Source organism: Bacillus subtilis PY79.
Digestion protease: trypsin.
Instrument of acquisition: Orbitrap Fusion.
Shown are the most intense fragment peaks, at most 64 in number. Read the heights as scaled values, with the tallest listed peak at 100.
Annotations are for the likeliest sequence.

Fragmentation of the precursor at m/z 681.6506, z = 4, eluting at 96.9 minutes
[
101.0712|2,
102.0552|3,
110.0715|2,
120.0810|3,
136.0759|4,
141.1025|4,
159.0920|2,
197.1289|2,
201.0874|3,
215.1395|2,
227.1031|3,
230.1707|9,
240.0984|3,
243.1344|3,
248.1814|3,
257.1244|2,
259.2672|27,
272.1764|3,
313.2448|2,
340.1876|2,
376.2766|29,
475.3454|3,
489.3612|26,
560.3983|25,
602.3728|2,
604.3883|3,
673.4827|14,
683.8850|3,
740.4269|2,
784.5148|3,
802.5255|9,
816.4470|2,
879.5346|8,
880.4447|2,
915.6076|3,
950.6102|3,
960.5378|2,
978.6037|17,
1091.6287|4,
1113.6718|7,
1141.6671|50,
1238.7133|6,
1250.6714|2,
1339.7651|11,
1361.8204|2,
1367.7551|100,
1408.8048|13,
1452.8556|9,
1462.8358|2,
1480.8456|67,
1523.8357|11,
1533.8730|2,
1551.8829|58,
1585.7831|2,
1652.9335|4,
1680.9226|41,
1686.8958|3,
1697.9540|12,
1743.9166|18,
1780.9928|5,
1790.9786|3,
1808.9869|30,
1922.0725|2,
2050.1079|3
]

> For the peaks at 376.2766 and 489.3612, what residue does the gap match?
The step is 113.0846; leucine or isoleucine (L/I) has residue mass 113.0841 and matches it.

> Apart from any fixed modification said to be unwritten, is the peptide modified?
Yes. Modification list: a TMT 6/10/11-plex tag on the N-terminus, a TMT 6/10/11-plex tag on K2 and a TMT 6/10/11-plex tag on K17.

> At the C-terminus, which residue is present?
K = lysine.

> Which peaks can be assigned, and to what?
y1 +K(tmt)	376.2766
y2 +I	489.3612
y3 +A	560.3983
y4 +L	673.4827
y5 +E	802.5255
y6 +L	915.6076
b3 +(tmt)-YK(tmt)E	879.5346
b4 +V	978.6037
b5 +Y	1141.6671
b6 +P	1238.7133
b7 +E	1367.7551
b8 +L	1480.8456
b9 +A	1551.8829
b10 +E	1680.9226
b11 +Q	1808.9869
b12 +L	1922.0725
y5-H2O	784.5148
b8-H2O	1462.8358
b9-H2O	1533.8730
b11-H2O	1790.9786
a4	950.6102
a5	1113.6718
a7	1339.7651
a8	1452.8556
a10	1652.9335
a11	1780.9928
int AE	201.0874
int EL-CO	215.1395
int PE	227.1031
int EL	243.1344
int PEL	340.1876
immonium Q	101.0712
immonium E	102.0552
immonium Y	136.0759
cleaved tag	230.1707

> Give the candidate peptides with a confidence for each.
(tmt)-YK(tmt)EVYPELAEQLELAIK(tmt)
Chance of being right: 0.99

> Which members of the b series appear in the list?
b3, b4, b5, b6, b7, b8, b9, b10, b11 and b12.

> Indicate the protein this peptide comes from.
Transketolase (tkt, P45694), residues 318 to 334.

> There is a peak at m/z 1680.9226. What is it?
m/z 1680.9226 is due to b10, that is, the first 10 residues (YKEVYPELAE), charge 1+.